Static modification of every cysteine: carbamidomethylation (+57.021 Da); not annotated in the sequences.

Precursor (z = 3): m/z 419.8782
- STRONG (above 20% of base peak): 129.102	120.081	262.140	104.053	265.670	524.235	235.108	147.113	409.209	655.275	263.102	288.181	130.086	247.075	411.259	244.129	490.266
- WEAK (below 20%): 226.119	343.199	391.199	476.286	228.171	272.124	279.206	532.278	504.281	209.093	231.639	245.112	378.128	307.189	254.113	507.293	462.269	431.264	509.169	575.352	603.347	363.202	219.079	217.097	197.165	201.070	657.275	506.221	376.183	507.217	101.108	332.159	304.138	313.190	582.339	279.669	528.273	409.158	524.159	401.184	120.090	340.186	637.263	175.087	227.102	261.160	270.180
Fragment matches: {"147.113": "y1", "262.140": "y2", "409.209": "y3", "524.235": "y4", "655.275": "y5", "228.171": "b2", "343.199": "b3", "490.266": "b4", "603.347": "b5", "129.102": "y1-H2O", "130.086": "y1-NH3", "244.129": "y2-H2O", "245.112": "y2-NH3", "391.199": "y3-H2O", "506.221": "y4-H2O", "637.263": "y5-H2O", "462.269": "a4", "575.352": "a5", "219.079": "int MD-CO", "235.108": "int DF-CO", "247.075": "int MD", "261.160": "int FI", "263.102": "int DF", "378.128": "int DFD", "504.281": "int KDFI", "509.169": "int MDFD", "101.108": "K immonium", "104.053": "M immonium", "120.081": "F immonium"}
Suggested sequence: VKDFIMDFDK
Chance of being right: 99%
Calculated mass: 1256.6111 Da
Explained intensity: 72%
Source protein: Uncharacterized protein (CHLRE_02g142126v5, A8JDK1)
Position in protein: 25-34
Species: Chlamydomonas reinhardtii
Neutral mass: 1256.613 Da
Order taken from the database: V1-K2

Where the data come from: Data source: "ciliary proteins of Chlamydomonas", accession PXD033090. Sample species: Chlamydomonas reinhardtii. The protein sample was treated with trypsin for digestion. Mass spectrometer: Q Exactive HF. Fragmentation method: HCD.